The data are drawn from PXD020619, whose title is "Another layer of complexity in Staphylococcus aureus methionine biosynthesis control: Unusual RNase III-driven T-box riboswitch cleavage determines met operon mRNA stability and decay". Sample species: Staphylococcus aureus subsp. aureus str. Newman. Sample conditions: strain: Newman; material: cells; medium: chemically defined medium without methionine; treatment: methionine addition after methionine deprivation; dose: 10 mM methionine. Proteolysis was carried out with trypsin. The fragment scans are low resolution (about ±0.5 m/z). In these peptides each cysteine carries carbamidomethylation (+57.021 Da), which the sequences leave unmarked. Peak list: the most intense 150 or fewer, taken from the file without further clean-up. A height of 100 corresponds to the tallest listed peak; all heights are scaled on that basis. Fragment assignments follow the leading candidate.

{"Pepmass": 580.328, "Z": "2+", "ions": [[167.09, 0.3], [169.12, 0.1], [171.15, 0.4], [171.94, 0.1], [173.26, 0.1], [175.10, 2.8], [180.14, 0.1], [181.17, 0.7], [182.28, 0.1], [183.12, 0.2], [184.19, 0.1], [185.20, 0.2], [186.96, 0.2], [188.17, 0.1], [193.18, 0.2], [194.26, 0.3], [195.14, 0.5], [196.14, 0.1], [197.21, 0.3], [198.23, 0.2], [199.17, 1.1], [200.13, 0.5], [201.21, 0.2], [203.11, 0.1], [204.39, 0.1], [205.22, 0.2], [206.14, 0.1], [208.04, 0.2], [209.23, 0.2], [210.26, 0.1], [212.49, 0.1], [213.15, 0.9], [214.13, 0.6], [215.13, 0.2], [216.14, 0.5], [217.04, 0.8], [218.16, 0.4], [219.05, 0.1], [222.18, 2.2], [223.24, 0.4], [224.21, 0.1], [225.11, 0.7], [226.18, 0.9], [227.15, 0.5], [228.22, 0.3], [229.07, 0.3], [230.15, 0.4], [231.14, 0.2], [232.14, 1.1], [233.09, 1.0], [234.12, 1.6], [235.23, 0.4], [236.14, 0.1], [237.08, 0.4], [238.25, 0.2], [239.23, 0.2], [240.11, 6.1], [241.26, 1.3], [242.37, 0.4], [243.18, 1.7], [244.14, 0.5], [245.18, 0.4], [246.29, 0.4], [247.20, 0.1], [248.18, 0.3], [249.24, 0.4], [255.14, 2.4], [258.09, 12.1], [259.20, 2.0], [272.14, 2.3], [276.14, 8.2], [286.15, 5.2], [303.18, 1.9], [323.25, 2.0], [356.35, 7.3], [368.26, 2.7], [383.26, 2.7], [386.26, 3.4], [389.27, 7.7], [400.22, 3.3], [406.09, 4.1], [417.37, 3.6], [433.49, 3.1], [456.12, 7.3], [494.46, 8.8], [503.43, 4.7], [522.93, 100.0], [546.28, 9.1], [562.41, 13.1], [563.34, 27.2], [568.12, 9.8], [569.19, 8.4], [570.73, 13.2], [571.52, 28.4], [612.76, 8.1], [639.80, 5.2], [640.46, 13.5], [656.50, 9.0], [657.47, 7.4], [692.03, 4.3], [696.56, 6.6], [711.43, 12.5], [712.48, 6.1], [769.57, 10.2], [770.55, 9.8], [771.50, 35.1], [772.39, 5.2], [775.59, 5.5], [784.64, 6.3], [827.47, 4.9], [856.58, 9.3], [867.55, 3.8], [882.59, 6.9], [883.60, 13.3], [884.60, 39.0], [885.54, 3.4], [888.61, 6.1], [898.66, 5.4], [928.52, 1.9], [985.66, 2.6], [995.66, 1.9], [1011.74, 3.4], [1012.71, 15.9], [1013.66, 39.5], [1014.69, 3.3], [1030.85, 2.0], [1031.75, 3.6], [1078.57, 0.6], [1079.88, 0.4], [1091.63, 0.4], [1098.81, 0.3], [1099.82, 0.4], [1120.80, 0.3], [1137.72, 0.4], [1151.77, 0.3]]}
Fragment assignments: 276.14 = y2, 389.27 = y3, 775.59 = y7, 888.61 = y8, 522.93 = y9++, 272.14 = b2, 640.46 = b6, 771.50 = b7, 884.60 = b8, 1013.66 = b9, 255.14 = b2-NH3, 368.26 = b3-NH3, 867.55 = b8-NH3, 856.58 = a8, 985.66 = a9, 571.52 = precursor-H2O++, 772.39 = b7 M+1, 885.54 = b8 M+1, 1014.69 = b9 M+1
Top hit: DRIALAMIEK [0.99]
Molecular formula: C50H90N14O15S
Explained intensity: 49%
Cleavages seen: 7 of 9
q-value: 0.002
Protein: Cysteine synthase (cysK, P63870)
Residues: 47-56
Neutral mass: 1158.641 Da